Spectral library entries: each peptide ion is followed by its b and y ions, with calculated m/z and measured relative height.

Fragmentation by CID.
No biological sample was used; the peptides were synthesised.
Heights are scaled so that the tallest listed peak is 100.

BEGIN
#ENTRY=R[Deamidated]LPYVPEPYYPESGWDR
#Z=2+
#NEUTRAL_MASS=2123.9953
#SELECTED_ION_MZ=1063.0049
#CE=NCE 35
|m/z|relative abundance|label|
|---:|---:|---:|
|531.293|1.0|b4|
|586.754|2.0|y9(2+)|
|620.279|1.0|y5|
|630.361|10.0|b5|
|748.328|5.0|y12(2+)|
|749.321|1.0|y6|
|797.862|3.0|y13(2+)|
|846.374|18.0|y7|
|856.456|2.0|b7|
|918.436|2.0|b15(2+)|
|927.920|77.0|y15(2+)|
|953.509|2.0|b8|
|975.949|1.0|b16(2+)|
|984.462|8.0|y16(2+)|
|1009.437|11.0|y8|
|1116.572|1.0|b9|
|1269.553|17.0|y10|
|1279.636|7.0|b10|
|1398.596|1.0|y11|
|1495.649|100.0|y12|
|1594.717|8.0|y13|
|1854.833|8.0|y15|
END

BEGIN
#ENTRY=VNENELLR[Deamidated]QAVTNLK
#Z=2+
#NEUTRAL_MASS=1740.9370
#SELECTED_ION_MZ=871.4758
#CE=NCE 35
|m/z|relative abundance|label|
|---:|---:|---:|
|260.197|3.0|y2|
|343.161|3.0|b3|
|374.240|20.0|y3|
|457.204|2.0|b4|
|475.287|100.0|y4|
|522.314|2.0|y9(2+)|
|549.283|2.0|b9(2+)|
|574.356|26.0|y5|
|584.801|12.0|b10(2+)|
|586.247|8.0|b5|
|634.336|3.0|b11(2+)|
|645.393|34.0|y6|
|684.859|2.0|b12(2+)|
|699.331|7.0|b6|
|700.399|14.0|y12(2+)|
|741.881|3.0|b13(2+)|
|764.920|10.0|y13(2+)|
|773.452|80.0|y7|
|798.423|20.0|b14(2+)|
|812.415|27.0|b7|
|821.942|22.0|y14(2+)|
|930.537|52.0|y8|
|969.500|18.0|b8|
|1043.621|33.0|y9|
|1097.559|16.0|b9|
|1156.705|38.0|y10|
|1168.596|23.0|b10|
|1267.664|49.0|b11|
|1285.747|12.0|y11|
|1368.712|12.0|b12|
|1399.790|8.0|y12|
|1482.755|13.0|b13|
|1528.833|3.0|y13|
|1595.839|11.0|b14|
END

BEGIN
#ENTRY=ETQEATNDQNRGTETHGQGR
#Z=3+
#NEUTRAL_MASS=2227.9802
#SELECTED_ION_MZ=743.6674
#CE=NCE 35
|m/z|relative abundance|label|
|---:|---:|---:|
|231.098|4.0|b2|
|277.643|12.0|y5(2+)|
|328.167|7.0|y6(2+)|
|417.220|7.0|y4|
|471.723|5.0|y9(2+)|
|488.199|1.0|b4|
|549.774|3.0|y10(2+)|
|554.279|10.0|y5|
|559.236|5.0|b5|
|606.795|11.0|y11(2+)|
|644.282|4.0|b11(2+)|
|655.327|12.0|y6|
|670.824|38.0|y12(2+)|
|672.792|3.0|b12(2+)|
|723.316|15.0|b13(2+)|
|728.338|38.0|y13(2+)|
|785.359|29.0|y14(2+)|
|835.883|100.0|y15(2+)|
|838.361|6.0|b15(2+)|
|871.402|45.0|y16(2+)|
|885.417|5.0|y8|
|889.353|7.0|b8|
|906.891|8.0|b16(2+)|
|935.923|29.0|y17(2+)|
|942.439|5.0|y9|
|999.431|9.0|b18(2+)|
|1017.412|2.0|b9|
|1574.668|4.0|b14|
END

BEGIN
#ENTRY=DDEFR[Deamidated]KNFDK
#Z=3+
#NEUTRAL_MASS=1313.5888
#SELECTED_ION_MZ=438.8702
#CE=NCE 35
|m/z|relative abundance|label|
|---:|---:|---:|
|147.113|13.0|y1|
|231.061|20.0|b2|
|262.140|2.0|y2|
|326.177|2.0|y5(2+)|
|332.632|2.0|b5(2+)|
|360.104|7.0|b3|
|396.680|1.0|b6(2+)|
|404.719|5.0|y6(2+)|
|409.208|19.0|y3|
|453.701|12.0|b7(2+)|
|478.253|41.0|y7(2+)|
|507.172|3.0|b4|
|523.251|1.0|y4|
|527.235|10.0|b8(2+)|
|542.775|88.0|y8(2+)|
|584.749|100.0|b9(2+)|
|600.288|21.0|y9(2+)|
|664.257|2.0|b5|
END

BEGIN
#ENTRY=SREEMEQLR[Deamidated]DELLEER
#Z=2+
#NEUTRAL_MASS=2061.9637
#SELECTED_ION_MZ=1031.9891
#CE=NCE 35
|m/z|relative abundance|label|
|---:|---:|---:|
|304.162|5.0|y2|
|373.183|3.0|b3|
|502.226|5.0|b4|
|633.266|3.0|b5|
|659.372|6.0|y5|
|762.309|9.0|b6|
|788.415|73.0|y6|
|880.412|1.0|b14(2+)|
|890.367|2.0|b7|
|903.442|100.0|y7|
|910.423|3.0|y14(2+)|
|988.473|10.0|y15(2+)|
|1003.451|4.0|b8|
|1160.536|2.0|b9|
|1275.563|23.0|b10|
|1301.670|5.0|y10|
|1561.753|2.0|y12|
|1759.817|3.0|b14|
|1888.859|2.0|b15|
END

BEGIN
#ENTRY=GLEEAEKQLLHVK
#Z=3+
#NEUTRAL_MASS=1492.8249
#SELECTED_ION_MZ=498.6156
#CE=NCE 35
|m/z|relative abundance|label|
|---:|---:|---:|
|171.113|11.0|b2|
|246.181|4.0|y2|
|300.155|3.0|b3|
|369.237|4.0|y6(2+)|
|383.240|6.0|y3|
|429.198|2.0|b4|
|433.285|5.0|y7(2+)|
|443.219|6.0|b8(2+)|
|533.324|13.0|y9(2+)|
|597.846|41.0|y10(2+)|
|609.408|9.0|y5|
|624.833|10.0|b11(2+)|
|629.278|3.0|b6|
|662.367|100.0|y11(2+)|
|674.367|9.0|b12(2+)|
|737.467|2.0|y6|
|757.373|1.0|b7|
|885.431|4.0|b8|
|998.515|1.0|b9|
END

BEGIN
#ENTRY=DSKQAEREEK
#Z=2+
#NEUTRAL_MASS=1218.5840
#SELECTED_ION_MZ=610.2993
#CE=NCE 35
|m/z|relative abundance|label|
|---:|---:|---:|
|276.155|6.0|y2|
|331.161|1.0|b3|
|381.193|1.0|y6(2+)|
|405.198|2.0|y3|
|445.222|2.0|y7(2+)|
|459.220|8.0|b4|
|509.270|12.0|y8(2+)|
|530.257|6.0|b5|
|537.247|19.0|b9(2+)|
|552.786|100.0|y9(2+)|
|561.299|20.0|y4|
|659.299|2.0|b6|
|690.342|7.0|y5|
|761.379|26.0|y6|
|815.401|4.0|b7|
|889.437|17.0|y7|
|944.443|21.0|b8|
|1073.486|13.0|b9|
END

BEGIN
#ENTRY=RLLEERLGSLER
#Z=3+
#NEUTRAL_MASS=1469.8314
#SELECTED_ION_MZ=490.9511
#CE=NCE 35
|m/z|relative abundance|label|
|---:|---:|---:|
|175.119|9.0|y1|
|270.192|1.0|b2|
|383.277|4.0|b3|
|399.235|10.0|b6(2+)|
|415.746|15.0|y7(2+)|
|417.246|2.0|y3|
|455.777|1.0|b7(2+)|
|480.267|100.0|y8(2+)|
|484.288|9.0|b8(2+)|
|504.278|3.0|y4|
|512.319|45.0|b4|
|527.804|3.0|b9(2+)|
|544.788|2.0|y9(2+)|
|561.299|10.0|y5|
|584.346|9.0|b10(2+)|
|601.330|6.0|y10(2+)|
|641.362|7.0|b5|
|648.867|44.0|b11(2+)|
|657.872|18.0|y11(2+)|
|674.383|8.0|y6|
END